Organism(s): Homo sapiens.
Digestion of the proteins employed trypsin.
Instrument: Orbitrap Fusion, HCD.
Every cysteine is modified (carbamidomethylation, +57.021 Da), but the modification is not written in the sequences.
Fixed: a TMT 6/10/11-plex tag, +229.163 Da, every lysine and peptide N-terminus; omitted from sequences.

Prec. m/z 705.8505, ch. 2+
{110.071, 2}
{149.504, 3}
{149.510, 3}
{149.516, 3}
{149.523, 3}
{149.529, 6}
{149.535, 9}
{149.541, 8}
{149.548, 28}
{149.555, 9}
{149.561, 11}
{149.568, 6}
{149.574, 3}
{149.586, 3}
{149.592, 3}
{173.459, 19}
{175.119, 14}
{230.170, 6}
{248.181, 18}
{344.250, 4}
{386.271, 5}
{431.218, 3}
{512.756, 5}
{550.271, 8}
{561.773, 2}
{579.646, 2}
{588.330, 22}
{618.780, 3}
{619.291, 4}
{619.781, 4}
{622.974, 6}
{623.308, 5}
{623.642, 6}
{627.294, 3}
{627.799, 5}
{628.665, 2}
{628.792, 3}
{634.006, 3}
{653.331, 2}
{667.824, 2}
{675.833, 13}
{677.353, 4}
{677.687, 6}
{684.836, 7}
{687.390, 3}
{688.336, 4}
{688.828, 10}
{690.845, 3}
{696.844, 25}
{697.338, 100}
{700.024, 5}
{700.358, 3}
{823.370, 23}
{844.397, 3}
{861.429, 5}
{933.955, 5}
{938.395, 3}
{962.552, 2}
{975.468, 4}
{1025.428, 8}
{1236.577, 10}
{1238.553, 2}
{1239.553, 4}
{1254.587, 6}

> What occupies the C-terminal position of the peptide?
Arginine, symbol R.

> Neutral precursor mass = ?
1409.686 Da, which is the difference m/z − 1.00728 multiplied by 2.

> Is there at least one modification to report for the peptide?
Modifications to report: none.

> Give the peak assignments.
| m/z | ion |
|---|---|
| 175.12 | y1 |
| 550.27 | y4 |
| 823.37 | y7 |
| 938.40 | y8 |
| 1025.43 | y9 |
| 386.27 | b1 |
| 588.33 | b3 |
| 861.43 | b6 |
| 431.22 | b6++ |
| 975.47 | b7 |
| 561.77 | b8++ |
| 1236.58 | b9 |
| 844.40 | b6-NH3 |
| 696.84 | prec-H2O++ |
| 697.34 | prec-NH3++ |
| 230.17 | whole tag |

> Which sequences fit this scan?
RSDGSENFNR
Probability: 99%